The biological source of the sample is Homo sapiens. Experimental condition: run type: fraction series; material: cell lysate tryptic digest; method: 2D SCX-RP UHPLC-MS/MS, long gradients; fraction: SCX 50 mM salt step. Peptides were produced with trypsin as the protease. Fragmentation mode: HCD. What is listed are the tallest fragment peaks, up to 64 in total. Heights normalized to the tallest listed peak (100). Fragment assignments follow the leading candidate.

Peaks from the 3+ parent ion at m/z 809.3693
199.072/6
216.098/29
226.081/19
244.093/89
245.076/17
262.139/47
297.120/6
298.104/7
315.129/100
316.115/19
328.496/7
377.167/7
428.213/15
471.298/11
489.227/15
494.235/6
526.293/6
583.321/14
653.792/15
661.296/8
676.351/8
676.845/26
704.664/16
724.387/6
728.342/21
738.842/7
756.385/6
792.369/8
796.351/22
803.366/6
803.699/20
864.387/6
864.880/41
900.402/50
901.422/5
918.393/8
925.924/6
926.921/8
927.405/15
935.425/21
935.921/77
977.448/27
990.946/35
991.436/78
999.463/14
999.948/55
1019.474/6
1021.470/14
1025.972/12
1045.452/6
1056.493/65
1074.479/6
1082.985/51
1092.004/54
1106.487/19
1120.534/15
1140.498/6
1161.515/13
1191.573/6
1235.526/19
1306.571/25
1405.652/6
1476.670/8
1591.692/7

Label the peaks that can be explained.
262.139 = y2 +DK | 377.167 = y3 +D | 792.369 = y6 +C[+57.0215]RV | 977.448 = y8 +GQ | 489.227 = y8²⁺ | 1106.487 = y9 +E | 1235.526 = y10 +Q[+0.9840] | 1306.571 = y11 +A | 653.792 = y11²⁺ | 1405.652 = y12 +V | 1476.670 = y13 +A | 738.842 = y13²⁺ | 1591.692 = y14 +D | 796.351 = y14²⁺ | 864.880 = y15²⁺ +H | 900.402 = y16²⁺ +A | 935.921 = y17²⁺ +A | 999.948 = y18²⁺ +Q | 1056.493 = y19²⁺ +I | 704.664 = y19³⁺ | 1092.004 = y20²⁺ +A | 728.342 = y20³⁺ | 244.093 = b2 +NE | 315.129 = b3 +A | 428.213 = b4 +I | 1021.470 = b10 | 1120.534 = b11 +V | 1191.573 = b12 +A | 1082.985 = b20²⁺ | 1140.498 = b21²⁺ +D | 926.921 = y17-H2O²⁺ | 927.405 = y17-NH3²⁺ | 990.946 = y18-H2O²⁺ | 991.436 = y18-NH3²⁺ | 226.081 = b2-H2O | 297.120 = b3-H2O | 298.104 = b3-NH3 | 1074.479 = b20-NH3²⁺ | 216.098 = a2 | 803.366 = precursor-H2O³⁺ | 803.699 = precursor-NH3³⁺ | 316.115 = internal Q[+0.9840]EG

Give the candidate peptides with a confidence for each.
NEAIQAAHDAVAQ[+0.9840]EGQC[+57.0215]RVDDK
Posterior probability: 0.99